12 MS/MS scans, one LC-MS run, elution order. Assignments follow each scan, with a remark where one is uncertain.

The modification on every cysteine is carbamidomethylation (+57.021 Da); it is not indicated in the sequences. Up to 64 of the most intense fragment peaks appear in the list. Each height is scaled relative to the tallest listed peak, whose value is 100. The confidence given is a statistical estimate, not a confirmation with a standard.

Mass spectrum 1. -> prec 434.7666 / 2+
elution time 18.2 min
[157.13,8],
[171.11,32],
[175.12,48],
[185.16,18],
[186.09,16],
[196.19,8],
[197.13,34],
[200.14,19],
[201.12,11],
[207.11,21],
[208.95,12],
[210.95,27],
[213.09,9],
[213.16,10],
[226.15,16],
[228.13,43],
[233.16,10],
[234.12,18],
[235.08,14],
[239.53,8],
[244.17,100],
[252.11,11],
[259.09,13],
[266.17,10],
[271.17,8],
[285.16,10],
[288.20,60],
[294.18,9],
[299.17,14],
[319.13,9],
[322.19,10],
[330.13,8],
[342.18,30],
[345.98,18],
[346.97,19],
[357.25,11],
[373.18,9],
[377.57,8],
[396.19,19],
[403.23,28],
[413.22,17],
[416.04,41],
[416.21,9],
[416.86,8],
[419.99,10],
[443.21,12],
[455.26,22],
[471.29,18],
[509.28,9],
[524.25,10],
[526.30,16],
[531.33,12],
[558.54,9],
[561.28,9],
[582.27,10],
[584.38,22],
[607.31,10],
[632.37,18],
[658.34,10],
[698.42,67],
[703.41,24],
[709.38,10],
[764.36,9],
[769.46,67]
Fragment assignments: 244.17 y2, 698.42 y6, 769.46 y7, 171.11 b2, 342.18 int NLN, 455.26 int NLNI, 584.38 y5, 471.29 y4, 413.22 int ANLN, 226.15 y2-H2O, 299.17 int ANL, 357.25 y3, 285.16 b3
Putative peptide: VANLNIPK
Conf.: near certain
Monoisotopic mass: 867.5178 Da | Error: +1.0 ppm | Matched intensity: 34%

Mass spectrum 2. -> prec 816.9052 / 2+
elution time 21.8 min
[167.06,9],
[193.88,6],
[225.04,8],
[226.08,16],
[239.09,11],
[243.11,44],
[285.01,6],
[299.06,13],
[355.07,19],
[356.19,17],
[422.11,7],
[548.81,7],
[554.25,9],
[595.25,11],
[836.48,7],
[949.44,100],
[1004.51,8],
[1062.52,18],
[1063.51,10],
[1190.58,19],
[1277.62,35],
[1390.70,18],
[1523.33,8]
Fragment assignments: 949.44 y9, 243.11 b2, 1277.62 y13, 1190.58 y12, 1062.52 y10, 1390.70 y14, 356.19 b3, 226.08 b2-NH3, 595.25 y5, 554.25 b6-NH3
Putative peptide: NQLSGALPASVSCSNK
Conf.: very likely
Monoisotopic mass: 1631.7937 Da | Error: +1.3 ppm | Matched intensity: 71%

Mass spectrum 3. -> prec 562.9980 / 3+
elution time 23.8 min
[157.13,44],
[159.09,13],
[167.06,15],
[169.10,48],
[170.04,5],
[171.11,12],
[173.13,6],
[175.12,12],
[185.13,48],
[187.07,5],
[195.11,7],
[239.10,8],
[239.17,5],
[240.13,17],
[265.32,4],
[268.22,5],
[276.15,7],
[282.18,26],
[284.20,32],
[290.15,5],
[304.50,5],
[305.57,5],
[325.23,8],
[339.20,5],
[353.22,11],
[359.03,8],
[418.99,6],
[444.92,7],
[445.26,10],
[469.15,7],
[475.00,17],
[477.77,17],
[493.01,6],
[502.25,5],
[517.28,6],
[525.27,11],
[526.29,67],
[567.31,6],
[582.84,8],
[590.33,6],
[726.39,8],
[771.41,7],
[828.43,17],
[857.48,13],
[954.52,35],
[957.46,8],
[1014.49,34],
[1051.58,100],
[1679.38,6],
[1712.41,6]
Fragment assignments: 1051.58 y9, 526.29 y9++, 185.13 b2, 169.10 int AP, 157.13 a2, 954.52 y8, 284.20 b3, 282.18 int PAL, 477.77 y8++, 240.13 int APA, 857.48 y7, 171.11 int VA, 353.22 int APAL, 582.84 y10++, 195.11 int PP, 276.15 y2, 517.28 y9-H2O++, 339.20 int VAPA
Putative peptide: AIVAPALPPPEQVKEK
Conf.: very likely
Monoisotopic mass: 1685.9716 Da | Error: +0.3 ppm | Matched intensity: 64%

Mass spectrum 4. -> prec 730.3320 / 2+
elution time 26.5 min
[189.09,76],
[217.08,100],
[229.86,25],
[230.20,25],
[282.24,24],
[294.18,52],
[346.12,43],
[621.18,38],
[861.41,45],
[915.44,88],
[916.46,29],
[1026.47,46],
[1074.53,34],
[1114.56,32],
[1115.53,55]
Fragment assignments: 217.08 b2, 915.44 y7, 189.09 a2, 294.18 y2, 1026.47 y8-NH3, 346.12 b3
Putative peptide: SEEAQTEDYLFK
Conf.: very likely
Monoisotopic mass: 1458.6515 Da | Error: -1.4 ppm | Matched intensity: 57%

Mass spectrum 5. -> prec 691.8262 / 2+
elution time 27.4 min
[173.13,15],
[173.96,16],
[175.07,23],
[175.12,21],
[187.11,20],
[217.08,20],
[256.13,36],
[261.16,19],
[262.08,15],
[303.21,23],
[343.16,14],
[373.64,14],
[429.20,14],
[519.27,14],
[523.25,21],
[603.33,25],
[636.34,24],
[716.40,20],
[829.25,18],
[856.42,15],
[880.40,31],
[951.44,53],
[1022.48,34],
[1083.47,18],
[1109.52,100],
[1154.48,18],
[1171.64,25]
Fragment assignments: 1109.52 y11, 951.44 y9, 256.13 b3-H2O, 1022.48 y10, 880.40 y8, 636.34 y6, 175.07 b2, 523.25 y5, 187.11 y2-NH3, 261.16 y3, 429.20 int ADEL, 343.16 b4-H2O
Putative peptide: SSVSAADELFDGGK
Conf.: near certain
Monoisotopic mass: 1381.6361 Da | Error: +1.2 ppm | Matched intensity: 58%

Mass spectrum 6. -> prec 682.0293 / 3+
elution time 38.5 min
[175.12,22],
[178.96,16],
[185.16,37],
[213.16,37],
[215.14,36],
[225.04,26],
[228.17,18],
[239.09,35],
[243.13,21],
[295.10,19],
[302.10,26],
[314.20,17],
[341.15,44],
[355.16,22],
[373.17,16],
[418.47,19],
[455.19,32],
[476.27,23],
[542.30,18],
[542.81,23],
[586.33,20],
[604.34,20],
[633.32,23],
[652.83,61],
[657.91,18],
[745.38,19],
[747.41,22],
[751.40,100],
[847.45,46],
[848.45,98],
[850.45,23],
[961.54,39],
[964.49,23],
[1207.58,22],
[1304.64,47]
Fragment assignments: 751.40 y6, 652.83 y12++, 1304.64 y12, 213.16 b2, 185.16 a2, 455.19 int PGADN, 850.45 y7, 964.49 y8, 476.27 y4, 1207.58 y11, 586.33 y5-H2O, 604.34 y5, 542.30 b6
Putative peptide: VIANGSVVPGADNVFQSLEK
Conf.: very likely
Monoisotopic mass: 2043.0637 Da | Error: +1.2 ppm | Matched intensity: 43%

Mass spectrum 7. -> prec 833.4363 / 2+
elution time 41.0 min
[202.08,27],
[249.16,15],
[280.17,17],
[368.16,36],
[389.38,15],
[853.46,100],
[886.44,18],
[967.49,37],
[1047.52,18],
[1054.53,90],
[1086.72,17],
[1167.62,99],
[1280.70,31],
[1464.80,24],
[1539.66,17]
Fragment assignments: 853.46 y7, 1167.62 y10, 1054.53 y9, 967.49 y8, 368.16 b4-H2O, 1280.70 y11, 202.08 b2, 1464.80 y13
Putative peptide: SNPSILSNPSLSFFR
Conf.: very likely
Monoisotopic mass: 1664.8522 Da | Error: +3.5 ppm | Matched intensity: 79%

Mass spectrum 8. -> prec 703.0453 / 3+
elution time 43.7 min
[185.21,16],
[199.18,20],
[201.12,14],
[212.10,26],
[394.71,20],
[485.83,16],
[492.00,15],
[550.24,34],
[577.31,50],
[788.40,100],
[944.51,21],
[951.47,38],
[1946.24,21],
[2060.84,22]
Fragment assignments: 788.40 y7, 577.31 y5, 951.47 y8, 212.10 int PN, 944.51 b8, 394.71 y7++, 199.18 a2, 201.12 int LS
Putative peptide: LILSLM[Oxidation]EQLVYPNPAAYR
Conf.: toss-up

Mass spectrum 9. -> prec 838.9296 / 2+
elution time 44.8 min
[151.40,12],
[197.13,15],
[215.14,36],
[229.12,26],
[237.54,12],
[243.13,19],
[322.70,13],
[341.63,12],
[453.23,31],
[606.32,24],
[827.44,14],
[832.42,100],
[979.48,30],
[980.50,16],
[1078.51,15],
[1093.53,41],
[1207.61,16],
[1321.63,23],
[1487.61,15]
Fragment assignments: 832.42 y8, 1093.53 y10, 215.14 a2, 453.23 b4-H2O, 979.48 y9, 229.12 int LD, 606.32 y6, 1321.63 y12, 243.13 b2, 1207.61 b11-H2O, 827.44 b7-H2O
Putative peptide: ELLDINFPEGPFGTK
Conf.: very likely
Monoisotopic mass: 1675.8457 Da | Error: -0.7 ppm | Matched intensity: 77%

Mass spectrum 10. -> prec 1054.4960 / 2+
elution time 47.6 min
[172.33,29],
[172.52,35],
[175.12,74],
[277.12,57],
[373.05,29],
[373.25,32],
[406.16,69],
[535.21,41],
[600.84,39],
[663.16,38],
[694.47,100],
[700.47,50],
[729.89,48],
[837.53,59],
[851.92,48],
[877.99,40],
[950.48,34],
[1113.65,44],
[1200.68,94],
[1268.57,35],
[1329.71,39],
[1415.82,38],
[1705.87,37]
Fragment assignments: 1200.68 y10, 175.12 y1, 406.16 b3, 837.53 y7, 277.12 b2, 700.47 y6, 729.89 y12++, 851.92 y14++, 1113.65 y9, 535.21 b4, 1329.71 y11, 600.84 y10++, 373.25 y3
Putative peptide: [Acetyl]-SFEEDEESFEHTLLVVR
Conf.: near certain
Monoisotopic mass: 2106.9746 Da | Error: +1.4 ppm | Matched intensity: 63%

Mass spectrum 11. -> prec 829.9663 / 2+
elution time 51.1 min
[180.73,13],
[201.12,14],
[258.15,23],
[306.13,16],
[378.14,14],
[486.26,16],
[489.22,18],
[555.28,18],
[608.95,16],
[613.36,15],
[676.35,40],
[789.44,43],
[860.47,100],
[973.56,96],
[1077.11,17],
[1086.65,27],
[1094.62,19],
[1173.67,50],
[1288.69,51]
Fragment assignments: 860.47 y8, 973.56 y9, 1288.69 y12, 1173.67 y11, 789.44 y7, 676.35 y6, 1086.65 y10, 258.15 b3, 555.28 b6-H2O, 486.26 b5, 201.12 int SL
Putative peptide: VGTLDSLLALSDDLVK
Conf.: near certain
Monoisotopic mass: 1657.9138 Da | Error: +2.5 ppm | Matched intensity: 79%

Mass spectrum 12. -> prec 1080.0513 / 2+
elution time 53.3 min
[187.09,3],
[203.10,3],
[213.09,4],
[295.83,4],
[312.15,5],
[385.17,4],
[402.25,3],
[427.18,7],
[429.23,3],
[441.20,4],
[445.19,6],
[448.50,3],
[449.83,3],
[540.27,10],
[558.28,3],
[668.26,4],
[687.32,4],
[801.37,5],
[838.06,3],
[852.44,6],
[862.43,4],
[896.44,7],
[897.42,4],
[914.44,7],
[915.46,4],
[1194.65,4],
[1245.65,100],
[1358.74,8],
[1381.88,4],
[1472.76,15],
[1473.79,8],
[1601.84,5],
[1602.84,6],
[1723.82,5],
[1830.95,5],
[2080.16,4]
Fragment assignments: 1245.65 y10, 1472.76 y12, 540.27 b5-H2O, 1358.74 y11, 914.44 b8, 427.18 b4-H2O, 896.44 b8-H2O, 1602.84 y13 M+1, 445.19 b4, 1601.84 y13, 312.15 b3-H2O, 801.37 b7, 687.32 b6, 915.46 y15++, 213.09 b2-H2O, 897.42 b8-NH3, 429.23 int TVDL, 203.10 a2, 402.25 y3, 558.28 b5
Putative peptide: ETVDLENIPIEEVFENLR
Conf.: very likely
Monoisotopic mass: 2158.0794 Da | Error: +4.0 ppm | Matched intensity: 76%

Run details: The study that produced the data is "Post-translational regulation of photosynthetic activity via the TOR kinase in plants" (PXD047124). The analysed material came from Nicotiana benthamiana. Cleavage enzyme: trypsin. Instrument: Q Exactive (fragmentation by HCD).